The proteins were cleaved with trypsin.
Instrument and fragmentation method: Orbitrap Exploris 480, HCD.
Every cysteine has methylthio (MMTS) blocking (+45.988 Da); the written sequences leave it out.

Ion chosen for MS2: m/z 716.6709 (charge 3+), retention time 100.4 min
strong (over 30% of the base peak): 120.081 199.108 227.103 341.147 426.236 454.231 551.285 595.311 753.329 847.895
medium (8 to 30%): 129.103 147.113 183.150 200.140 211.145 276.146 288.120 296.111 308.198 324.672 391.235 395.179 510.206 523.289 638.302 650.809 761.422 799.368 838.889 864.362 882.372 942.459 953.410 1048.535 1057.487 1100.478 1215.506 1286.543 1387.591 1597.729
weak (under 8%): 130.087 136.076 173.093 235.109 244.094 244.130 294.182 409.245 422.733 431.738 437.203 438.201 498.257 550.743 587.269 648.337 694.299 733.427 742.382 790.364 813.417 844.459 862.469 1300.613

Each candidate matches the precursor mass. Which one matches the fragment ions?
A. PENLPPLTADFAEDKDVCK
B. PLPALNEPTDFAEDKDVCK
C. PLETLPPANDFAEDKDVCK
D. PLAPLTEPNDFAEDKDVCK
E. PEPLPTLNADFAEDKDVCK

Option A. Matching b and y ions: 25 for A, 14 for B, 13 for C, 13 for D and 15 for E.

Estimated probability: 0.99
Marked peaks:
mz,ion
120.08,imm. F
129.10,y1-18
130.09,y1-17
147.11,y1
173.09,internal TA
183.15,internal LP-28
199.11,a2
211.15,internal LP
227.10,b2
244.09,internal EN
244.13,internal DK
288.12,internal TAD
296.11,y2
308.20,internal LPP
341.15,b3
395.18,y3
409.25,internal PPLT
426.24,a4
437.20,b4-17
454.23,b4
498.26,internal PLTAD
510.21,y4
523.29,a5
550.74,y9^2+
551.29,b5
595.31,internal PPLTAD
638.30,y5
648.34,b6
694.30,y12^2+
733.43,a7
753.33,y6
761.42,b7
790.36,y14-18^2+
799.37,y14^2+
838.89,y15-18^2+
844.46,b8-18
847.90,y15^2+
862.47,b8
864.36,y7-18
882.37,y7
953.41,y8
1048.54,b10
1100.48,y9
1215.51,y10
1286.54,y11
1387.59,y12
1597.73,y14